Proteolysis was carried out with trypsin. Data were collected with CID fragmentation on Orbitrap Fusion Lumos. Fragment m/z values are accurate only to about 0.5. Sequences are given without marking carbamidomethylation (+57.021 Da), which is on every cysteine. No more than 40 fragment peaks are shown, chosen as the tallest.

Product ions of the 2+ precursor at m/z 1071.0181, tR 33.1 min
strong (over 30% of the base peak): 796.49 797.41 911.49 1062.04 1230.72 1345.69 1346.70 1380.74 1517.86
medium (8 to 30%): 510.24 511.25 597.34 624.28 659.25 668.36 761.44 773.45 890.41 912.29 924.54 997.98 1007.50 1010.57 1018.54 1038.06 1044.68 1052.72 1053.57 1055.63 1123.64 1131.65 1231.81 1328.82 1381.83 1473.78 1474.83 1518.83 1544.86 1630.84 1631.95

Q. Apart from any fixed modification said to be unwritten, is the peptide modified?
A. Modifications to report: none.

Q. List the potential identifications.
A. GSTHQLHEQLVDGAASTFDK [confident]

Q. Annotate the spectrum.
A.
- 796.49: y8
- 1345.69: b12
- 1062.04: precursor-H2O++
- 1517.86: y14
- 911.49: y9
- 1230.72: b11
- 797.41: y8 13C
- 1346.70: b12 13C
- 1380.74: y13
- 1010.57: y10
- 761.44: b7
- 624.28: b6
- 890.41: b8
- 1123.64: y11
- 668.36: y6
- 511.25: b5
- 510.24: y4
- 1518.83: y14 13C
- 1631.95: b16
- 1473.78: b14
- 1018.54: b9
- 597.34: y5
- 1474.83: b14 13C
- 1131.65: b10
- 1381.83: y13 13C
- 1630.84: y15
- 1544.86: b15
- 1231.81: b11 13C

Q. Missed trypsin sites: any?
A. None present.

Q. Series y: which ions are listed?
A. y4, y5, y6, y8, y9, y10, y11, y13, y14 and y15.